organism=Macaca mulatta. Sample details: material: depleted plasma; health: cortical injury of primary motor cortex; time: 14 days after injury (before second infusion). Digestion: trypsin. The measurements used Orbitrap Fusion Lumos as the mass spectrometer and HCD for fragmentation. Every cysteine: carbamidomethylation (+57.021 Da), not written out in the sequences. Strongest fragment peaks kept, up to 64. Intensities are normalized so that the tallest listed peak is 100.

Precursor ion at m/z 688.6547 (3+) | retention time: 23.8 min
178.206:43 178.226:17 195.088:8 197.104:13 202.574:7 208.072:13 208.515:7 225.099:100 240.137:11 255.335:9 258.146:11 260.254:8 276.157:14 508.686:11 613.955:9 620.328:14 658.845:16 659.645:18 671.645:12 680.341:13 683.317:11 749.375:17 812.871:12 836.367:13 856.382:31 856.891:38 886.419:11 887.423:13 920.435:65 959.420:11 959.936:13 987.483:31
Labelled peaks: 197.104 = a2; 225.099 = b2; 258.146 = y2-H2O; 276.157 = y2; 613.955 = y16³⁺; 620.328 = y6; 659.645 = y17³⁺; 749.375 = y7; 812.871 = y14²⁺; 836.367 = b15-H2O²⁺; 856.382 = y15²⁺; 886.419 = y8; 920.435 = y16²⁺; 959.420 = b17²⁺; 987.483 = y9
First choice: SHKSYSCQVTHEGSTVEK (high)
Modifications: only the fixed ones
Monoisotopic mass: 2062.9378 Da
Mass error: +2.2 ppm
Matched intensity: 60%
Bond coverage: 10 of 17
Precursor neutral mass: 2062.942 Da